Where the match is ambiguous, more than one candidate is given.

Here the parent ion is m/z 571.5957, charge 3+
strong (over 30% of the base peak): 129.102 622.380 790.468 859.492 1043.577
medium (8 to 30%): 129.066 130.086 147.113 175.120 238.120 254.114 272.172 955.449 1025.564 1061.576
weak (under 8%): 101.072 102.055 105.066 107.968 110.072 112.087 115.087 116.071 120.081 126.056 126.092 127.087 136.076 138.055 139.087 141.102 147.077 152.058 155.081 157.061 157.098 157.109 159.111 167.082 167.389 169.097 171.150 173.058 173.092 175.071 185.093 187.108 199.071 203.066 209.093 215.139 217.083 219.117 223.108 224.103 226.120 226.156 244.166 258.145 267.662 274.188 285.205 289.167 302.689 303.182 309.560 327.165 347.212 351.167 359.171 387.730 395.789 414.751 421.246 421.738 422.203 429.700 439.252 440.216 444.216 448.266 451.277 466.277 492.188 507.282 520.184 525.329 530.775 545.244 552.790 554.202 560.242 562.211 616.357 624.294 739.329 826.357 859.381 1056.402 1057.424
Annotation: y(1) +K at 147.11, y(5) at 624.29, y(6) +D at 739.33, y(7) +S at 826.36, y(9) +DD at 1056.40, b(2) +RK at 285.21, b(8)++ at 444.22, b(10)++ +SD at 545.24, y(1)-H2O at 129.10, y(1)-NH3 at 130.09, y(2)-H2O at 258.15, b(4)-H2O at 451.28, E immonium at 102.06, R-NH3 immonium at 112.09, F immonium at 120.08
Likeliest peptide: RKPSTSDDSDSNFEK (confidence 90%)
PTMs: none | Chemical formula: C69H109N21O30 | Monoisotopic mass: 1711.7649 Da | Precursor mass error: +0.2 ppm | Source protein: DNA topoisomerase 2-alpha (TOP2A, P11388) | Position in protein: 1466-1480 | Protein's organism: Homo sapiens | Measured neutral mass: 1711.765 Da

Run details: Sample from Homo sapiens. Recorded for this sample: strain: HCT116 RAD21-mAID-mClover OsTIR1; material: chromatin-bound protein immunoprecipitate. Digestion protease: trypsin. Measured on Q Exactive. Fragments with a clear isotope pattern were recalculated as singly charged ions.